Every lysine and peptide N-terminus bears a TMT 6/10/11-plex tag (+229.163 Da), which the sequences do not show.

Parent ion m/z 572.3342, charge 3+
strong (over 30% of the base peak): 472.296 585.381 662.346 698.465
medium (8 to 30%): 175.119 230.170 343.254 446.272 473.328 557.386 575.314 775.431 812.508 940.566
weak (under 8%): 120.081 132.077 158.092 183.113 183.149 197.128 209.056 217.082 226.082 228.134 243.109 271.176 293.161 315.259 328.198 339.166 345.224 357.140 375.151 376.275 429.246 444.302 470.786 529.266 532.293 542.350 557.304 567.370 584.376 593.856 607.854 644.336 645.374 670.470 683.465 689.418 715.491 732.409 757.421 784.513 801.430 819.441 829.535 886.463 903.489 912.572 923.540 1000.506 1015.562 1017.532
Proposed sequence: IELINQLSETGLR - 99%
Monoisotopic mass: 1713.9828 Da
Matched intensity: 84%
Cleavages seen: 11 of 12
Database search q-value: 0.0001
Measured neutral mass: 1713.981 Da
Order not shown by the fragments: G11-L12
Fragment matches: 158.092 y1-NH3, 175.119 y1, 217.082 internal-SE, 228.134 internal-IN, 230.170 cleaved tag, 243.109 internal-NQ, 271.176 y2-NH3, 315.259 a1, 328.198 y3-NH3, 343.254 b1, 345.224 y3, 375.151 internal-SETG, 429.246 y4-NH3, 444.302 a2, 446.272 y4, 472.296 b2, 557.304 y5-H2O, 557.386 a3, 567.370 b3-H2O, 575.314 y5, 585.381 b3, 644.336 y6-H2O, 662.346 y6, 670.470 a4, 698.465 b4, 757.421 y7-H2O, 775.431 y7, 784.513 a5, 812.508 b5, 886.463 y8-NH3, 903.489 y8, 912.572 a6, 923.540 b6-NH3, 940.566 b6, 1000.506 y9-NH3, 1017.532 y9

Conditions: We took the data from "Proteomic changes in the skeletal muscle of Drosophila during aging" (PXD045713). Source organism: Drosophila melanogaster. Experimental condition: run type: fraction series; strain: w1118; material: thorax (skeletal muscle), male; mixed conditions: age 1 week and 8 weeks; fraction: 6. The enzyme used for digestion was trypsin. Fragmentation by HCD; spectra measured on Orbitrap Fusion.